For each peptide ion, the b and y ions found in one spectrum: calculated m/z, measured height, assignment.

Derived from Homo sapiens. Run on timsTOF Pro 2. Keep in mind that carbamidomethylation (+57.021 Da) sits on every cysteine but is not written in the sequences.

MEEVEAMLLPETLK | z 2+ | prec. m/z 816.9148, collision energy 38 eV
```
361.245 : 33 (y3+)
390.133 : 47 (b3+)
489.201 : 24 (b4+)
587.340 : 100 (y5+)
618.244 : 26 (b5+)
689.281 : 53 (b6+)
700.424 : 30 (y6+)
813.508 : 34 (y7+)
820.322 : 36 (b7+)
933.406 : 25 (b8+)
944.549 : 25 (y8+)
1015.586 : 30 (y9+)
1046.490 : 27 (b9+)
1143.542 : 28 (b10+)
1144.628 : 20 (y10+)
1243.697 : 26 (y11+)
```

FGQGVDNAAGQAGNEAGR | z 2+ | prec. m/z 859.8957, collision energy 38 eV
```
232.140 : 6 (y2+)
303.178 : 18 (y3+)
333.156 : 11 (b3+)
390.177 : 17 (b4+)
432.220 : 12 (y4+)
489.246 : 13 (b5+)
546.263 : 12 (y5+)
603.284 : 29 (y6+)
604.273 : 17 (b6+)
674.322 : 36 (y7+)
718.315 : 19 (b7+)
789.353 : 39 (b8+)
802.380 : 15 (y8+)
859.402 : 50 (y9+)
860.390 : 100 (b9+)
917.411 : 17 (b10+)
930.439 : 34 (y10+)
1001.476 : 15 (y11+)
1045.470 : 19 (b11+)
1115.519 : 11 (y12+)
1116.507 : 5 (b12+)
1230.546 : 16 (y13+)
1287.571 : 7 (b14+)
1329.614 : 8 (y14+)
1386.636 : 6 (y15+)
1416.614 : 8 (b15+)
1544.672 : 5 (b17+)
```

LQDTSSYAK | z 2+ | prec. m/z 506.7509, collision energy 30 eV
```
218.150 : 12 (y2+)
242.150 : 12 (b2+)
357.177 : 6 (b3+)
381.213 : 15 (y3+)
458.225 : 7 (b4+)
468.245 : 16 (y4+)
555.277 : 19 (y5+)
656.325 : 35 (y6+)
771.352 : 100 (y7+)
866.389 : 7 (b8+)
899.411 : 19 (y8+)
```

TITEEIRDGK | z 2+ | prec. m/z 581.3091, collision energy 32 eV
```
316.187 : 29 (b3+)
319.161 : 33 (y3+)
445.229 : 46 (b4+)
475.262 : 48 (y4+)
574.272 : 59 (b5+)
588.346 : 62 (y5+)
687.356 : 21 (b6+)
717.389 : 58 (y6+)
843.457 : 58 (b7+)
846.432 : 35 (y7+)
947.479 : 100 (y8+)
958.484 : 32 (b8+)
```

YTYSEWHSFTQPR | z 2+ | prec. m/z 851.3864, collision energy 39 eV
```
265.118 : 43 (b2+)
400.230 : 63 (y3+)
644.256 : 22 (b5+)
648.346 : 57 (y5+)
735.378 : 100 (y6+)
830.336 : 39 (b6+)
872.437 : 95 (y7+)
967.394 : 44 (b7+)
1054.427 : 21 (b8+)
1058.517 : 35 (y8+)
1187.559 : 35 (y9+)
1201.495 : 21 (b9+)
1274.591 : 18 (y10+)
1437.655 : 34 (y11+)
```

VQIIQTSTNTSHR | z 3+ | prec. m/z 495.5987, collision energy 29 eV
```
228.134 : 17 (b2+)
312.178 : 33 (y2+)
341.218 : 36 (b3+)
358.178 : 63 (y6++)
399.210 : 54 (y3+)
452.218 : 21 (y8++)
454.302 : 26 (b4+)
500.258 : 70 (y4+)
516.247 : 39 (y9++)
572.789 : 61 (y10++)
614.300 : 56 (y5+)
629.331 : 42 (y11++)
683.409 : 51 (b6+)
693.360 : 63 (y12++)
715.348 : 100 (y6+)
770.441 : 5 (b7+)
802.380 : 34 (y7+)
903.428 : 47 (y8+)
1031.486 : 32 (y9+)
```

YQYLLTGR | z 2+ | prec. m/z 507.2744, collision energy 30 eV
```
232.140 : 16 (y2+)
292.129 : 17 (b2+)
333.188 : 11 (y3+)
446.272 : 31 (y4+)
455.193 : 19 (b3+)
559.356 : 27 (y5+)
722.420 : 100 (y6+)
839.430 : 3 (b7+)
850.478 : 14 (y7+)
```

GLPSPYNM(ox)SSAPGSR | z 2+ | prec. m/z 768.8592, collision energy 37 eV
```
268.166 : 52 (b3+)
319.172 : 48 (y3+)
355.198 : 48 (b4+)
416.225 : 63 (y4+)
452.250 : 51 (b5+)
487.262 : 13 (y5+)
574.294 : 29 (y6+)
615.314 : 39 (b6+)
661.326 : 47 (y7+)
729.357 : 100 (b7+)
808.362 : 44 (y8+)
876.392 : 48 (b8+)
922.405 : 30 (y9+)
963.424 : 25 (b9+)
1050.456 : 22 (b10+)
1085.468 : 66 (y10+)
1121.493 : 26 (b11+)
1182.521 : 68 (y11+)
1269.553 : 41 (y12+)
1362.599 : 14 (b14+)
1366.606 : 27 (y13+)
```

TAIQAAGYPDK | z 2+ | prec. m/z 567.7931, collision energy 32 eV
```
262.140 : 38 (y2+)
359.193 : 58 (y3+)
414.235 : 51 (b4+)
485.272 : 91 (b5+)
522.256 : 43 (y4+)
556.309 : 45 (b6+)
579.277 : 92 (y5+)
613.330 : 82 (b7+)
650.314 : 100 (y6+)
721.352 : 84 (y7+)
776.394 : 35 (b8+)
849.410 : 66 (y8+)
962.494 : 44 (y9+)
988.473 : 25 (b10+)
1033.531 : 6 (y10+)
```

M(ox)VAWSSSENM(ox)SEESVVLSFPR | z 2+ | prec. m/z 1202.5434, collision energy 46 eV
```
318.148 : 58 (b3+)
419.240 : 74 (y3+)
504.228 : 29 (b4+)
506.272 : 22 (y4+)
619.356 : 52 (y5+)
718.425 : 96 (y6+)
894.366 : 53 (b8+)
904.525 : 62 (y8+)
1033.568 : 52 (y9+)
1155.445 : 56 (b10+)
1249.642 : 100 (y11+)
1639.763 : 27 (y14+)
```

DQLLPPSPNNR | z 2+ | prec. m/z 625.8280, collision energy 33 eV
```
244.093 : 9 (b2+)
289.162 : 8 (y2+)
357.177 : 29 (b3+)
470.261 : 1 (b4+)
500.258 : 13 (y4+)
567.314 : 5 (b5+)
587.290 : 7 (y5+)
664.366 : 7 (b6+)
684.342 : 16 (y6+)
751.398 : 7 (b7+)
781.395 : 100 (y7+)
848.451 : 6 (b8+)
894.479 : 6 (y8+)
1007.563 : 7 (y9+)
```

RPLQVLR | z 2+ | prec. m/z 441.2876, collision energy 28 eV
```
367.245 : 43 (b3+)
387.271 : 35 (y3+)
495.304 : 36 (b4+)
515.330 : 100 (y4+)
594.372 : 31 (b5+)
628.414 : 26 (y5+)
707.456 : 37 (b6+)
725.467 : 56 (y6+)
```